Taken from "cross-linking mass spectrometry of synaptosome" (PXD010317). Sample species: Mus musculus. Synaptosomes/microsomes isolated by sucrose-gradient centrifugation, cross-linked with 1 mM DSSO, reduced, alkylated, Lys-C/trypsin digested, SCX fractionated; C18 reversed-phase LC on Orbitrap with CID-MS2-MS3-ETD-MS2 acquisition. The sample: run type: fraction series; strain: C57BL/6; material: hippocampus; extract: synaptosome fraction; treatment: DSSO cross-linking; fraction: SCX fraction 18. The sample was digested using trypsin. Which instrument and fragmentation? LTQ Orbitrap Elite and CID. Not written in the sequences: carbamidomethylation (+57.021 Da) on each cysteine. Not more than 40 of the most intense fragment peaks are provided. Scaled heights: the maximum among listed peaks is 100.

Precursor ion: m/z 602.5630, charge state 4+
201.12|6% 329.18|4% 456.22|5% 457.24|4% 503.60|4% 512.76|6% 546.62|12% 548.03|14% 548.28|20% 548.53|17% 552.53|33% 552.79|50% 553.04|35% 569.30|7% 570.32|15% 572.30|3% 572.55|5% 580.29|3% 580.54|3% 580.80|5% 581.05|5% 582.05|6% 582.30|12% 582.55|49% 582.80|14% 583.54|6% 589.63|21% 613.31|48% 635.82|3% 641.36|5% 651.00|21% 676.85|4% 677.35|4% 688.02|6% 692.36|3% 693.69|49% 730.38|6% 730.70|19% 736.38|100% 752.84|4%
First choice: SLQQLAEERSQLLGS[+27.9949]AHEVQR [leaning]
Identified fragments:
201.12|6% [b2+] 329.18|4% [b3+] 456.22|5% [y8++] 457.24|4% [b4+] 503.60|4% [y13+++] 512.76|6% [y9++] 546.62|12% [y14+++] 548.03|14% [?] 548.28|20% [?] 548.53|17% [?] 552.53|33% [y19++++] 552.79|50% [y19++++ isotope] 553.04|35% [y19++++ 2nd isotope] 569.30|7% [y10++] 570.32|15% [b5+] 572.30|3% [?] 572.55|5% [?] 580.29|3% [?] 580.54|3% [?] 580.80|5% [?] 581.05|5% [?] 582.05|6% [?] 582.30|12% [?] 582.55|49% [?] 582.80|14% [?] 583.54|6% [?] 589.63|21% [y15+++] 613.31|48% [y16+++] 635.82|3% [b11++] 641.36|5% [b6+] 651.00|21% [y17+++] 676.85|4% [y12++] 677.35|4% [y12++ isotope] 688.02|6% [?] 692.36|3% [b12++] 693.69|49% [y18+++] 730.38|6% [?] 730.70|19% [?] 736.38|100% [y19+++] 752.84|4% [?]